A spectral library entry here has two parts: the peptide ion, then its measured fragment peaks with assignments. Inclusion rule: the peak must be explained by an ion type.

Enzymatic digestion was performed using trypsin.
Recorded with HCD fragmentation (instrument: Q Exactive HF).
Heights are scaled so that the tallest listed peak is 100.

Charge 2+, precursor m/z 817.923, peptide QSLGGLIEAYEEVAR
136.076 / 16.0 <Y immonium>; 171.113 / 3.7 <int. LG>
175.119 / 17.3 <y1>; 188.103 / 6.1 <a2>
198.087 / 19.9 <b2-H2O>; 216.098 / 16.7 <b2>
228.134 / 11.5 <int. LGG>; 246.155 / 7.3 <y2>
311.171 / 13.7 <b3-H2O>; 312.153 / 11.4 <b3-NH3>
329.181 / 9.9 <b3>; 341.219 / 3.8 <int. LGGL>
345.225 / 9.6 <y3>; 368.193 / 5.9 <b4-H2O>
369.178 / 16.3 <b4-NH3>; 425.213 / 6.1 <b5-H2O>
426.199 / 51.3 <b5-NH3>; 474.267 / 9.5 <y4>
538.300 / 7.8 <b6-H2O>; 539.286 / 17.0 <b6-NH3>
603.308 / 9.8 <y5>; 652.371 / 3.9 <b7-NH3>
766.371 / 25.8 <y6>; 808.917 / 43.9 <prec-H2O(2+)>
837.409 / 49.8 <y7>; 948.435 / 11.8 <y8-H2O>
966.452 / 100.0 <y8>; 1079.536 / 79.5 <y9>
1192.619 / 16.2 <y10>; 1249.637 / 24.4 <y11>
1306.663 / 62.0 <y12>; 1419.752 / 22.9 <y13>
1506.762 / 3.9 <y14>
How sure: 99%